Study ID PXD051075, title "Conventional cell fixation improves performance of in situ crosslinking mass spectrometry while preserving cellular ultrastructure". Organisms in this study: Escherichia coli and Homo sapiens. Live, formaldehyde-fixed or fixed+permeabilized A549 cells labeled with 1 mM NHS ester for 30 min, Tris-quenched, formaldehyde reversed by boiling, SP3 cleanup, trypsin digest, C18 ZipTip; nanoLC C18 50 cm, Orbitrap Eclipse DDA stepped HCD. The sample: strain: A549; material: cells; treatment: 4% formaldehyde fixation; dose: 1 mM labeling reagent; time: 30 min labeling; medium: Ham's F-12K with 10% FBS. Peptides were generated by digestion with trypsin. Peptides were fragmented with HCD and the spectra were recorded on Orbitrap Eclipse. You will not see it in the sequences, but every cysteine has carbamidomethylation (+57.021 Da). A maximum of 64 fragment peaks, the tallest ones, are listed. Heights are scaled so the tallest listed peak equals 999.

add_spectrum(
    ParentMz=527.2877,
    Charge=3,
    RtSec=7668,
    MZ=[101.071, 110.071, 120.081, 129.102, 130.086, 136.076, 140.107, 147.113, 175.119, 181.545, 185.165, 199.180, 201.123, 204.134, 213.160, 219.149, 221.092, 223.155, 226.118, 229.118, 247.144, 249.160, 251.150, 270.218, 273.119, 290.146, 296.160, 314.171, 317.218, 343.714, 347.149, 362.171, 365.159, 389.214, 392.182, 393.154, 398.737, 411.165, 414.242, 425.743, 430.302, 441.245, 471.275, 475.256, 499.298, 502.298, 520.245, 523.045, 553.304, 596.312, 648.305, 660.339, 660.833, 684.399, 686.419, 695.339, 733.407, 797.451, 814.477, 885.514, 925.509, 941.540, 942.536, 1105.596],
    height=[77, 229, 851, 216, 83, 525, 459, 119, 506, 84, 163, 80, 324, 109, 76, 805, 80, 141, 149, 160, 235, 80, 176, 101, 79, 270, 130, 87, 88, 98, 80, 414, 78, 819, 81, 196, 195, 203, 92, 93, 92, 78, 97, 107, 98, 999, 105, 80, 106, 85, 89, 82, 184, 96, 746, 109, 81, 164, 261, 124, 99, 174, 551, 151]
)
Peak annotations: imm Q (101.071); imm F (120.081); imm Y (136.076); y1 (175.119); int IV-CO (185.165); int DL-CO (201.123); int IV (213.160); a2 (219.149); int YG (221.092); int DL (229.118); b2 (247.144); y2-NH3 (273.119); y2 (290.146); y5^2 (343.714); b3 (362.171); y3 (389.214); int DLY (392.182); y6-H2O^2 (398.737); int GAQK[+56.0262] (441.245); b4 (475.256); y4 (502.298); y9^2 (553.304); y5 (686.419); b6 (695.339); y6-NH3 (797.451); y6 (814.477); y7 (885.514); y8-NH3 (925.509); y8 (942.536); y9 (1105.596)
Proposed peptides:
#1 FVDLYGAQK[+56.0262]IVDR: 0.90
Bond coverage: 11 of 12
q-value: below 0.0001
Measured neutral mass: 1578.841 Da
Order not shown by the fragments: F1-V2